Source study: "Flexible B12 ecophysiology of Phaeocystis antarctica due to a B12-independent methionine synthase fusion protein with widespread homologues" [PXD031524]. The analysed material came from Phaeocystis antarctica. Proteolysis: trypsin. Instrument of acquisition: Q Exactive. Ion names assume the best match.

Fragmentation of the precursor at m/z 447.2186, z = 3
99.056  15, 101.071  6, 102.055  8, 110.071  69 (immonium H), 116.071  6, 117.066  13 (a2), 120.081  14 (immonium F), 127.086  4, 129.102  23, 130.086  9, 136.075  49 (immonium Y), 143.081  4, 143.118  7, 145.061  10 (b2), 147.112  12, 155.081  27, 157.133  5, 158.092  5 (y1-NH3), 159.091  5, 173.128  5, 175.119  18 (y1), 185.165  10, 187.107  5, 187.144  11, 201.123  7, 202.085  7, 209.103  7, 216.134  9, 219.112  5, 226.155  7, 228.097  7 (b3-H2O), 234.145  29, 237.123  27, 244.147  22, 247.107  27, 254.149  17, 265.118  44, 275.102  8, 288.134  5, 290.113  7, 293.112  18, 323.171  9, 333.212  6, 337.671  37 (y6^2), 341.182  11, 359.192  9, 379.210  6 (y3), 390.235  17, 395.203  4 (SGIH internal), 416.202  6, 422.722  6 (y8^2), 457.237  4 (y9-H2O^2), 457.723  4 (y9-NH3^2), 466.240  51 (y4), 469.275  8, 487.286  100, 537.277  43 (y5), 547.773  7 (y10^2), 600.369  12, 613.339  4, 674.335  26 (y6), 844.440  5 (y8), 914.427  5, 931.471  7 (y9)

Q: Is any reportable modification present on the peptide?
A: Nope.

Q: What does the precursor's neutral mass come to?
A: 1338.634 Da, the result of (m/z minus 1.00728) times 3.

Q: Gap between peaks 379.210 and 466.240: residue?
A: Gap: 87.030 | Match: serine (S) | Residue mass: 87.032

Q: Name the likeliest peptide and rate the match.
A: GSTYSGIHASGFR
Reliability: 0.99

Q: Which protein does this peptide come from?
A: RNA helicase (PANT1444_LOCUS2960, A0A7S0HC35), residues 49 to 61.